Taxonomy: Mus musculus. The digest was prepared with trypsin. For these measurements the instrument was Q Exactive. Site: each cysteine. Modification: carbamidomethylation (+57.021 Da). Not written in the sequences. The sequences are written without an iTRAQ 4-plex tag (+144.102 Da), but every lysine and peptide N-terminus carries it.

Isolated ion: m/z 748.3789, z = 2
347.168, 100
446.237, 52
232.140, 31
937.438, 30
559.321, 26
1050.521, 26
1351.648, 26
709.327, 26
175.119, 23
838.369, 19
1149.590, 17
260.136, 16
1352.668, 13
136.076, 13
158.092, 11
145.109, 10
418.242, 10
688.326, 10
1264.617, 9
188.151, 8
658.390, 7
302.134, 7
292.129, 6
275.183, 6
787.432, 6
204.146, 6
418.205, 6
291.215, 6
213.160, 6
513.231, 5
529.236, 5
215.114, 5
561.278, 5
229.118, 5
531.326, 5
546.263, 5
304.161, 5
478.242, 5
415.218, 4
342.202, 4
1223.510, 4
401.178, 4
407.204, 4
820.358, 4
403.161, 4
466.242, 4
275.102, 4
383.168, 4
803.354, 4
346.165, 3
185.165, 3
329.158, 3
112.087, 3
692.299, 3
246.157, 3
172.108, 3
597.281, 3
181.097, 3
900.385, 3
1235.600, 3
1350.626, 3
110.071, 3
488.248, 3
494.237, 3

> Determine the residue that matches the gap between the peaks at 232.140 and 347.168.
The separation is 115.028, consistent with aspartate (D) at residue mass 115.027.

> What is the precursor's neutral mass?
The value is 1494.743 Da, the product of (m/z − 1.00728) and 2.

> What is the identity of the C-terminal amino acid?
Residue: arginine (R).

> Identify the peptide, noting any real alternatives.
SDVLVEYQGEGR
Probability correct: 99%

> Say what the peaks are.
imm R-NH3 112.09, imm Y 136.08, cleaved tag 145.11, y1-NH3 158.09, y1 175.12, internal-VL-CO 185.17, a1 204.15, internal-VL 213.16, y2-NH3 215.11, internal-VE 229.12, b1 232.14, internal-YQ 292.13, b2-H2O 329.16, internal-LVE 342.20, y6-H2O^2 346.17, b2 347.17, y4-NH3 401.18, y4 418.21, a3 418.24, b3 446.24, y5-NH3 529.24, a4 531.33, y5 546.26, b4 559.32, b5 658.39, y6-NH3 692.30, y6 709.33, b6 787.43, y7-H2O 820.36, y7 838.37, y8 937.44, y9 1050.52, y10 1149.59, b10 1264.62

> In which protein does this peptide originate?
N-acetylglucosamine-6-sulfatase (Gns, Q8BFR4), residues 402 to 413.

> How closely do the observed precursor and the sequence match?
The theoretical m/z is 748.3791, which gives an error of -0.3 ppm.